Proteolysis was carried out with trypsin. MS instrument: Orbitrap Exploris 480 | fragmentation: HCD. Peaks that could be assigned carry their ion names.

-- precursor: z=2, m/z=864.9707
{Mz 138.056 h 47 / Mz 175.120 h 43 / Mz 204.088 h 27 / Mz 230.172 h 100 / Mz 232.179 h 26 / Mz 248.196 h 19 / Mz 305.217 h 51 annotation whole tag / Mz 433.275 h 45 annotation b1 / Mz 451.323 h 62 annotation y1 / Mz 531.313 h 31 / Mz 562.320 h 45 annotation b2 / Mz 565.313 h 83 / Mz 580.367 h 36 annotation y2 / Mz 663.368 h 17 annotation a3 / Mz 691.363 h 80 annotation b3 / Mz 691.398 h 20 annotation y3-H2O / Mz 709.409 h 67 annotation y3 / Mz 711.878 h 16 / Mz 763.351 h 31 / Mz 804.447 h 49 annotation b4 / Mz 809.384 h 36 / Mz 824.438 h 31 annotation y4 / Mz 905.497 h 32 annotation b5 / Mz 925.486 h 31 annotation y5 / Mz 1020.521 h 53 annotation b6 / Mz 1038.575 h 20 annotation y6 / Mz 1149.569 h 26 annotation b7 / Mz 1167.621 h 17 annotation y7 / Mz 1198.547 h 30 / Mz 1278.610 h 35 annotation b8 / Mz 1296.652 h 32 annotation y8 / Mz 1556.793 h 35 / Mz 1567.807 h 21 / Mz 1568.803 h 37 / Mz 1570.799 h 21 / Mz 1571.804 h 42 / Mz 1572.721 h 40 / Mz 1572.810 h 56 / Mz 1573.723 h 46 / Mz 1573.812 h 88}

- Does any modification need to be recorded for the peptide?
  Yes. What should be reported: a TMTpro tag on the N-terminus and a TMTpro tag on K9.

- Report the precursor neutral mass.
  A neutral mass of 1727.927 Da follows from (m/z − 1.00728) × 2.

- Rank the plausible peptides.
  [TMTpro]-QEELTDEEK[TMTpro] (prob. 99%)

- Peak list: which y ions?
  y1, y2, y3, y4, y5, y6, y7 and y8.

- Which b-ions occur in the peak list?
  b1, b2, b3, b4, b5, b6, b7 and b8.